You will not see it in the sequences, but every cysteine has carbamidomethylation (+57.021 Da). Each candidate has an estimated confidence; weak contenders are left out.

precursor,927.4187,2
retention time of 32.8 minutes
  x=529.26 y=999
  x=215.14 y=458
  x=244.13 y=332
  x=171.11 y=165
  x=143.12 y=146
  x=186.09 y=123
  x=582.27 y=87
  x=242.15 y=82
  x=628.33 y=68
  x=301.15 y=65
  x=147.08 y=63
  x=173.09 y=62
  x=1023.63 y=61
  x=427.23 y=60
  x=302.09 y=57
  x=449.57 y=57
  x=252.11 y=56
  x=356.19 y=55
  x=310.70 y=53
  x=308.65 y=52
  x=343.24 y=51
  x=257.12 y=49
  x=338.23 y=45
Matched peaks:
y2 244.13
b2 171.11
a2 143.12
b3 242.15
y1 147.08
b5 427.23
b4 356.19
ANA internal 257.12
First choice: AVANADENGSTELSHNPQ
Estimated probability: 0.90
Not ruled out: -
Mass error: +2.2 ppm; Matched intensity: 29%; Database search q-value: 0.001; Cleavage: one end was not made by the enzyme; Order not fixed by the main ion series: A1-V2, D6-N16

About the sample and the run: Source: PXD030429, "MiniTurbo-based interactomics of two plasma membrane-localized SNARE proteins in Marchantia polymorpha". Source species: Marchantia polymorpha. The study sets up miniTurbo-based proximity biotin labelling in the liverwort Marchantia polymorpha, using the plasma membrane SNARE proteins MpSYP12A and MpSYP13B as baits. Streptavidin pulldowns are compared with a Myc co-immunoprecipitation approach to identify candidate interactors of each SNARE. Digested with trypsin. Spectra from Q Exactive, fragmentation method HCD.